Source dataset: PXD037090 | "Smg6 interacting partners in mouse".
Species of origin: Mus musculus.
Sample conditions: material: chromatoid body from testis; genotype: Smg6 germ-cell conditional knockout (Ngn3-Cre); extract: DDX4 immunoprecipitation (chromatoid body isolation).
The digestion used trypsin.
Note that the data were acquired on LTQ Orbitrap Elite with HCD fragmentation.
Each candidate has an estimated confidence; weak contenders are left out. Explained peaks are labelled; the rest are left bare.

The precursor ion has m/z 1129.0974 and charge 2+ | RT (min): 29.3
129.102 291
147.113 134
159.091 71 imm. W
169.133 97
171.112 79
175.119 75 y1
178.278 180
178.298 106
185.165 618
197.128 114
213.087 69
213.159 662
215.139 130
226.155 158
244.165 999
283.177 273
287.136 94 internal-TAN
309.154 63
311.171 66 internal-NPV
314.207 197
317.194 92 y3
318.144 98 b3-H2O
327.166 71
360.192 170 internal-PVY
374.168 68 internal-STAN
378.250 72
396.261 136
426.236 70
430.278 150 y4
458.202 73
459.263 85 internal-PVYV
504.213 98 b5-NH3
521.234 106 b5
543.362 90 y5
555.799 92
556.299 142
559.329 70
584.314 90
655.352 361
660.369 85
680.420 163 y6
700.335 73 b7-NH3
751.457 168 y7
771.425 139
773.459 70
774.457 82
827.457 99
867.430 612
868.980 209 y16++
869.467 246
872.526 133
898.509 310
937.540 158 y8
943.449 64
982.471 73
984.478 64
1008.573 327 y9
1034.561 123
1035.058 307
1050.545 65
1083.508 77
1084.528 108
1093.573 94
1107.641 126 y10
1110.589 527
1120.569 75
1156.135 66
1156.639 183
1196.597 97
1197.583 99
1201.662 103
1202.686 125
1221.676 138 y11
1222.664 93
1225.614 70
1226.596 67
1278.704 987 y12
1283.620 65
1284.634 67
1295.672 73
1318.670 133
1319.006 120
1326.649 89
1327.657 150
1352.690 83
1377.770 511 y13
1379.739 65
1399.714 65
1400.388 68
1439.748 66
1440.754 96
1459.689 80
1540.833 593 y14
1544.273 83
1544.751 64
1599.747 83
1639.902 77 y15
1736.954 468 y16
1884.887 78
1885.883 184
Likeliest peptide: FSTANPVYVGNVAWAHILAAR 0.99
Mods: none | Monoisotopic mass: 2256.1804 Da | Precursor error: -0.1 ppm | Share of listed intensity explained: 32% | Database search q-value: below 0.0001 | Observed mass: 2256.180 Da | Order not fixed by the main ion series: F1-N5